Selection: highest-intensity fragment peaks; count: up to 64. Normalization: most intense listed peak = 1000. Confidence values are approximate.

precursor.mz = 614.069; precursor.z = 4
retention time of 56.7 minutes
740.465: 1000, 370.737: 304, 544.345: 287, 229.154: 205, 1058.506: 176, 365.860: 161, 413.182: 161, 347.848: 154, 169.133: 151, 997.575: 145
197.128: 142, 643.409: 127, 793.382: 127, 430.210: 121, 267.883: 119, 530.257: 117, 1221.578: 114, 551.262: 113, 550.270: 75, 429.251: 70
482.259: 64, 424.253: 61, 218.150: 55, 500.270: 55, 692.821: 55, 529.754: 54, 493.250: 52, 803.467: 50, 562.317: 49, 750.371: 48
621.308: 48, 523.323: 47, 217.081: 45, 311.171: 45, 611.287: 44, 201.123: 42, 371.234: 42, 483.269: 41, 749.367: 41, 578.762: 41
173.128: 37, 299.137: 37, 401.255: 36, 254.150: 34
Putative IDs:
1. KDVHFTQMAYYSEIPVGGLVAK | 90%
Chemical formula: C113H173N27O32S
Monoisotopic mass: 2452.2461 Da
Intensity explained: 56%
Bond coverage: 7 of 21
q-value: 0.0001
Species: Saccharomyces cerevisiae
Observed mass: 2452.247 Da
Order not fixed by the main ion series: K1-A9, S12-I14, G17-V20, A21-K22
Assignments: 740.465 (y(8)), 370.737 (y(8)^2), 544.345 (y(6)), 1058.506 (b(9)), 169.133 (int(PV-CO)), 197.128 (int(PV)), 643.409 (y(7)), 1221.578 (b(10)), 424.253 (int(PVGGL)), 218.150 (y(2)), 692.821 (b(11)^2), 529.754 (b(9)^2), 523.323 (int(PVGGLV)), 217.081 (int(SE)), 311.171 (int(PVGG)), 611.287 (b(10)^2), 201.123 (y(2)-NH3), 254.150 (int(PVG))

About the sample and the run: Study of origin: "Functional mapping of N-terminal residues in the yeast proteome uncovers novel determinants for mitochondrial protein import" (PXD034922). The origin of the sample is Saccharomyces cerevisiae. Recorded for this sample: strain: BY4741; material: cells; genotype: ARD1-protein A tagged; treatment: bait Ard1p (NatA); extract: IgG affinity purification of translating ribosomes (sel-TRAP). The digest was prepared with trypsin. The peptide ions were fragmented by HCD; the mass spectrometer was Q Exactive.